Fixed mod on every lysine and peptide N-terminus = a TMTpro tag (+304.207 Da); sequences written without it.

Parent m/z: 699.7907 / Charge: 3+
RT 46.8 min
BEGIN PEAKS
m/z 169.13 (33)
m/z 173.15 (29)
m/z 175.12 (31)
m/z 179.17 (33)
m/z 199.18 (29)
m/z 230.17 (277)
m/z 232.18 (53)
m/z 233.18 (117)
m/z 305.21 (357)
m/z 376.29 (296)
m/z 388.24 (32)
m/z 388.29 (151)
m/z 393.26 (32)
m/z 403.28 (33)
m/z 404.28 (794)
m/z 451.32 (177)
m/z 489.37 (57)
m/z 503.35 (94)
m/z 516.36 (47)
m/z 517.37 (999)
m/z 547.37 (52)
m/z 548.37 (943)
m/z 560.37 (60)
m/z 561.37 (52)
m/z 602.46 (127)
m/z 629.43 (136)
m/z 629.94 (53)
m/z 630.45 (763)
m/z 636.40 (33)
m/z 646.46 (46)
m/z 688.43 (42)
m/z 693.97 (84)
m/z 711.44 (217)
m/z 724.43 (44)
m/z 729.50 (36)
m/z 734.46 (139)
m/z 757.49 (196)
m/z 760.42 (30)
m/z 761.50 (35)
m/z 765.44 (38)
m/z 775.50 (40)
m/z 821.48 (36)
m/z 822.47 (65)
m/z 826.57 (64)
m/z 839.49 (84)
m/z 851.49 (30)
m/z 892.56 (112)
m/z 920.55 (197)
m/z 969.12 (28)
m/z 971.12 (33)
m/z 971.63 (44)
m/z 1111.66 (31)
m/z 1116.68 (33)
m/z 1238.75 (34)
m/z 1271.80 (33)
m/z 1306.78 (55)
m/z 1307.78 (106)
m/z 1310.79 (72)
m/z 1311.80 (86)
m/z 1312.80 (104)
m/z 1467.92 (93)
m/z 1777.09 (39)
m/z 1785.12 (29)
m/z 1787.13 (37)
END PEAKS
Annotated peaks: 305.21 cleaved tag, 376.29 a1, 404.28 b1, 451.32 y1, 489.37 a2, 517.37 b2, 548.37 y2, 561.37 int KQ, 602.46 a3, 629.43 int PVK, 629.94 b6 2+, 630.45 b3, 636.40 y5 2+, 693.97 b7 2+, 711.44 y3, 724.43 int KQY, 734.46 y7 2+, 757.49 int PVKQ, 775.50 b8 2+, 821.48 y4-H2O, 822.47 y4-NH3, 826.57 b5, 839.49 y4, 920.55 int PVKQY, 1271.80 y5, 1467.92 y7
Sequence: VLIPVKQYPK
Probability: 99%
Molecular formula: C82[13C]21H172N16[15N]6O22
Matched intensity: 73%
Bonds covered: 8 of 9
Measured neutral mass: 2096.350 Da

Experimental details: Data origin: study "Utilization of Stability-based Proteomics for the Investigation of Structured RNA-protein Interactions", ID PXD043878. The sample material stems from Homo sapiens. Experimental condition: strain: LNCaP; material: nuclear lysate. Proteolytic enzyme: trypsin. Mass spectrometer Orbitrap Exploris 480, fragmentation HCD.